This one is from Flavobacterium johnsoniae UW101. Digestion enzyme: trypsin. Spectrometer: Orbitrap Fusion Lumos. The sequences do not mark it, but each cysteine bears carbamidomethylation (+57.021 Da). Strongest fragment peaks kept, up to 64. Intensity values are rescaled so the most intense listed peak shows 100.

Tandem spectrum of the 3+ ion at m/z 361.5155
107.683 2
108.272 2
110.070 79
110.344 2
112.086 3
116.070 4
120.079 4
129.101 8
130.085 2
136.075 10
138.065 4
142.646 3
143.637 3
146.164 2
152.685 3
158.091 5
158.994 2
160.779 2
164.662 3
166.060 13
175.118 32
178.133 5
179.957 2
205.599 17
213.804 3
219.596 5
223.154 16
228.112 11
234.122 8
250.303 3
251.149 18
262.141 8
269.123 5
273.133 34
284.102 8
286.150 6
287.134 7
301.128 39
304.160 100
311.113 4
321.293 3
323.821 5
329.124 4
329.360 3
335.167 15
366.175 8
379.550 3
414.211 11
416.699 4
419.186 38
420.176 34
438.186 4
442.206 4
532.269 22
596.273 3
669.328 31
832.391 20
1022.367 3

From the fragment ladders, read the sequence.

Since the precursor at m/z 361.5155 has charge 3+, its neutral mass is 1081.525 Da.

y ladder as read from the C-terminus, with water plus a proton (19.018) as the base:
y1 175.118: +156.100 = R
y2 304.160: +129.042 = E
y3 419.186: +115.026 = D
y4 532.269: +113.083 = L/I
y5 669.328: +137.059 = H
y6 832.391: +163.063 = Y
Gap between the last y ion and the whole peptide (MH+): 250.14 = a gap consistent with H + L/I

b series, N-terminal residue first, counted from a proton (1.007):
b2 251.149: +250.142 = a gap consistent with H + L/I
b3 414.211: +163.062 = Y

Combined: {250.142}YHLDER. These steps give only the mass of each gap. L stands for leucine or isoleucine, which have the same mass.

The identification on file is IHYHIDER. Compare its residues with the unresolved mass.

The gap of 250.142 is IH, calculated 250.143.
The peptide's calculated mass is 1081.530 Da.

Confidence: 99%
Annotated peaks: 175.118 (y1) | 304.160 (y2) | 419.186 (y3) | 532.269 (y4) | 669.328 (y5) | 335.167 (y5++) | 832.391 (y6) | 416.699 (y6++) | 323.821 (y7+++) | 251.149 (b2) | 414.211 (b3) | 158.091 (y1-NH3) | 286.150 (y2-H2O) | 287.134 (y2-NH3) | 223.154 (a2) | 273.133 (int HY-CO) | 301.128 (int HY) | 366.175 (int HID) | 438.186 (int HYH) | 110.070 (imm(H)) | 112.086 (imm(R-NH3)) | 136.075 (imm(Y))